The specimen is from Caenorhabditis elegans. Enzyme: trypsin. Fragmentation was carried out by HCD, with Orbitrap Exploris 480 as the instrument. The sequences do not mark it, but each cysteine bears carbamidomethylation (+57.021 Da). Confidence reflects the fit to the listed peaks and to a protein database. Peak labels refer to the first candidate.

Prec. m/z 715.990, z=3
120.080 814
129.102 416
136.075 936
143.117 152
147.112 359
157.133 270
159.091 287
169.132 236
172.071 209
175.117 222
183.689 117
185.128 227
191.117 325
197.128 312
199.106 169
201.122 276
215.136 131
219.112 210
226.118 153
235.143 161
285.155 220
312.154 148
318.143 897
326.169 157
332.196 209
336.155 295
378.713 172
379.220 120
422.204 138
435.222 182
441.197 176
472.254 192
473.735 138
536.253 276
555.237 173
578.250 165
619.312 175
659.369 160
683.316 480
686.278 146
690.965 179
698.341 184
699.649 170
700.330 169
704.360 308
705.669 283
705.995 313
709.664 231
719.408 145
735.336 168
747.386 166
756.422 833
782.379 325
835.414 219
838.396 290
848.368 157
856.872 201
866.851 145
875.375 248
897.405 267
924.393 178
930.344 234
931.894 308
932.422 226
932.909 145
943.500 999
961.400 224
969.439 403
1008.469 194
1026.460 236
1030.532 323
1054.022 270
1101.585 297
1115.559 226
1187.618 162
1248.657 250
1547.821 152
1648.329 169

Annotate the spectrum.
{"136.075": "immonium Y", "318.143": "b3-H2O", "120.080": "immonium F", "683.316": "y5", "129.102": "y1-H2O", "147.112": "y1", "782.379": "y6", "336.155": "b3", "536.253": "y4", "897.405": "y7", "1026.460": "y8", "472.254": "y4-CH4SO", "435.222": "b4", "441.197": "internal PVED", "555.237": "internal PVEDN", "326.169": "internal PVE", "686.278": "internal PVEDNM", "422.204": "y3"}

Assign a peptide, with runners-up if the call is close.
ATYVPVEDNMEDVFNM(+15.99)QK - 99%

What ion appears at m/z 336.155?
m/z 336.155: b3, the first 3 residues (ATY), charge 1+.

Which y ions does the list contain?
y1, y3, y4, y5, y6, y7 and y8.

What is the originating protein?
ATP-dependent RNA helicase glh-1 (glh-1, P34689), residues 294 to 311.

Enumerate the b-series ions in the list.
b3 and b4.